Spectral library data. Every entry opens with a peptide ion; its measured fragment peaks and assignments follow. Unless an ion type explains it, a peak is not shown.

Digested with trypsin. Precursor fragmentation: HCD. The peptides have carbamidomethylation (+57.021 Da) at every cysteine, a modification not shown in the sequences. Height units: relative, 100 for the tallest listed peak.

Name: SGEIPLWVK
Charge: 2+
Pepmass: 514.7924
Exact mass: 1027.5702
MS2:
145.061  71.3 b2; 211.144  44.3 int(IP); 274.103  100.0 b3;
432.265  41.6 y3; 642.396  81.2 y5; 755.493  39.6 y6
//
Conf.: near certain, 99%

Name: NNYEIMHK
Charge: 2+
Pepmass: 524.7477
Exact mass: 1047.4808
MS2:
110.071  68.4 immonium H; 129.102  80.0 y1-18; 130.086  33.4 y1-17;
136.076  100.0 immonium Y; 147.113  44.8 y1; 201.098  9.6 a2;
212.067  31.1 b2-17; 229.093  49.7 b2; 266.162  29.9 y2-18;
269.106  20.9 int(MH); 284.172  53.8 y2; 293.114  11.1 int(YE);
375.130  12.9 b3-17; 415.213  33.5 y3; 511.236  11.3 int(EIMH);
528.296  29.8 y4; 657.342  33.9 y5; 820.405  35.0 y6
//
Conf.: near certain, 99%

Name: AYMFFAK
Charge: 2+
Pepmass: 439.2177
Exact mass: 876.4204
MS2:
104.053  9.7 immonium M; 120.080  15.2 immonium F; 129.102  24.7 y1-18;
130.087  8.4 y1-17; 136.076  100.0 immonium Y; 147.113  17.7 y1;
200.138  4.0 y2-18; 207.113  75.8 a2; 218.149  21.9 y2;
219.112  4.7 int(FA); 235.108  13.1 b2; 251.122  14.6 int(MF-28);
267.114  6.8 int(YM-28); 267.148  4.9 int(FF-28); 279.116  25.2 int(MF);
295.109  4.2 int(YM); 295.146  3.9 int(FF); 365.218  18.9 y3;
426.184  12.3 int(MFF); 442.177  3.7 int(YMF); 512.287  18.2 y4;
643.325  27.9 y5; 806.384  5.1 y6
//
Conf.: near certain, 99%

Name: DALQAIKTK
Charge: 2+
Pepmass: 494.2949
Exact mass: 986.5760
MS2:
129.102  77.4 y1-18; 130.086  23.6 y1-17; 147.113  39.9 y1;
159.076  100.0 a2; 187.071  35.8 b2; 230.150  9.1 y2-18;
248.159  20.0 y2; 300.157  9.9 b3; 335.716  9.0 y6-18^2;
376.256  16.3 y3; 401.265  11.2 y7^2; 489.340  13.1 y4;
560.375  33.5 y5; 671.415  15.1 y6-17; 688.435  27.4 y6
//
Conf.: near certain, 99%

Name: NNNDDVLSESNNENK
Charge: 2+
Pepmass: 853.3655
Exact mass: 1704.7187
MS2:
212.066  25.8 b2-17; 229.093  43.2 b2; 261.155  22.5 y2;
326.112  21.2 b3-17; 343.134  14.9 b3; 345.103  17.0 int(NDD);
390.201  11.8 y3; 504.244  13.4 y4; 556.168  26.2 b5-17;
573.187  23.9 b5; 618.287  15.0 y5; 655.232  11.7 b6-17;
672.263  12.7 b6; 705.315  40.3 y6; 834.349  27.1 y7;
921.383  94.2 y8; 1034.475  100.0 y9; 1248.588  21.4 y11;
1363.595  19.3 y12
//
Conf.: near certain, 99%